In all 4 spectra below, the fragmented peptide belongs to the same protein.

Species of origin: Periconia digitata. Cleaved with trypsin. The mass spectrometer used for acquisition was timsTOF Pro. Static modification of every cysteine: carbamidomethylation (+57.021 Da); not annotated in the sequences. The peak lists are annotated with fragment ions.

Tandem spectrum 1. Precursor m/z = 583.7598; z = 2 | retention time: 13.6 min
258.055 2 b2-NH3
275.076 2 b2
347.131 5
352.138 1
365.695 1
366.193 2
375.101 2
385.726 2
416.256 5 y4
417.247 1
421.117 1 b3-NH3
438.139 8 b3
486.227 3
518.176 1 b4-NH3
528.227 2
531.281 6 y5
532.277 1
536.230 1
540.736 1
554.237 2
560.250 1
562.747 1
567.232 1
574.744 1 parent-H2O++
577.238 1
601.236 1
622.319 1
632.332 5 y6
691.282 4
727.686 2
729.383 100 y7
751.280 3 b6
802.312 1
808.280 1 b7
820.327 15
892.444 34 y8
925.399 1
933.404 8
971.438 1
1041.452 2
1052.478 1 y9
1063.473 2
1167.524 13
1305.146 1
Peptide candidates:
1. NCYPTN[Deamidated]GIAR (99%)

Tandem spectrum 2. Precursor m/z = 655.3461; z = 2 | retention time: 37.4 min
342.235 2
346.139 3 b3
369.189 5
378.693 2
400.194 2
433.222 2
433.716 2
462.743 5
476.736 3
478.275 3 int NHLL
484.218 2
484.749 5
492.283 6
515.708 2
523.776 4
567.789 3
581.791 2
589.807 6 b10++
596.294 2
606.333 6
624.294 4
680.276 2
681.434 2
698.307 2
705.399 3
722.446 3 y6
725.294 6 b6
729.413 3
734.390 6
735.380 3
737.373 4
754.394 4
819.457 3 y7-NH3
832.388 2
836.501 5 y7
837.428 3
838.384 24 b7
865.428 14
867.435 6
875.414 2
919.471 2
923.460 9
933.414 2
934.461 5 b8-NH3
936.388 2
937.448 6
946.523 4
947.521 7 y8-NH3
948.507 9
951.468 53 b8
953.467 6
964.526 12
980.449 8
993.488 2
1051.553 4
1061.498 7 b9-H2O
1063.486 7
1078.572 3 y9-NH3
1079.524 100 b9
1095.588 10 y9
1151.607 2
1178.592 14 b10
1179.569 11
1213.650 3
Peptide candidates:
1. DVMQNHLLQVL (99%)

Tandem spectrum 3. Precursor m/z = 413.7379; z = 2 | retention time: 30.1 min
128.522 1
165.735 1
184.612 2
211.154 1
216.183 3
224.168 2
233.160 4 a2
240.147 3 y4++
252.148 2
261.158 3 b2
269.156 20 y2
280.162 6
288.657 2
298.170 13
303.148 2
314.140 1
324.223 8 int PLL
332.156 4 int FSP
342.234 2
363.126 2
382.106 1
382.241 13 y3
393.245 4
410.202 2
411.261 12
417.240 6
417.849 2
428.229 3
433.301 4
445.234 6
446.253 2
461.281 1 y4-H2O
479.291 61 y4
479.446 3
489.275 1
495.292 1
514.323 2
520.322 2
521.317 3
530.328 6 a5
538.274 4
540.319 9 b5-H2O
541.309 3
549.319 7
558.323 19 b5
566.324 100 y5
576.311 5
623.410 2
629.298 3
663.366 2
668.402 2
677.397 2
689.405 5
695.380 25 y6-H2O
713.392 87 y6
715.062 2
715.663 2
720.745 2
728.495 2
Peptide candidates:
1. IFSPLLH (99%)

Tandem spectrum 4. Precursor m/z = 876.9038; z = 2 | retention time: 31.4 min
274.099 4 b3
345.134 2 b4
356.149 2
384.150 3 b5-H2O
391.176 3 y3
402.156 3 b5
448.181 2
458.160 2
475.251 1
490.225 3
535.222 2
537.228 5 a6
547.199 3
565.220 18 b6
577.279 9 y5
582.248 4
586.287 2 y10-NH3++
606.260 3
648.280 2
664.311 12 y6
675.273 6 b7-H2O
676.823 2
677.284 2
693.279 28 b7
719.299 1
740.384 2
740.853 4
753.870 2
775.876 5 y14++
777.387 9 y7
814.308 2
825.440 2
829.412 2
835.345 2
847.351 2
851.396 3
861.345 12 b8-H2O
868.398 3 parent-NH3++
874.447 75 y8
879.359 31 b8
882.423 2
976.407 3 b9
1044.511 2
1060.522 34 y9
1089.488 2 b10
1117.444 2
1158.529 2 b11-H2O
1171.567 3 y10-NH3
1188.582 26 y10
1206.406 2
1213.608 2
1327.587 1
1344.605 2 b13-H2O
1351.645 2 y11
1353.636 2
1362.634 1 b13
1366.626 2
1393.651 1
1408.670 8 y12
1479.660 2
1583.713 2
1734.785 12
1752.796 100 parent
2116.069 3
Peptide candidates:
1. SDAAGYQWPLSSVDEK (99%)

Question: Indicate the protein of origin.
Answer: Glucose-6-phosphate 1-dehydrogenase (PDIGIT_LOCUS6384, A0A9W4UBU6).

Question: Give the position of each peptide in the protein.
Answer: NCYPTNGIAR (150-159), DVMQNHLLQVL (251-261), IFSPLLH (453-459), SDAAGYQWPLSSVDEK (494-509).

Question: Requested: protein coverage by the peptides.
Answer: They cover 44 of 510 residues (9%).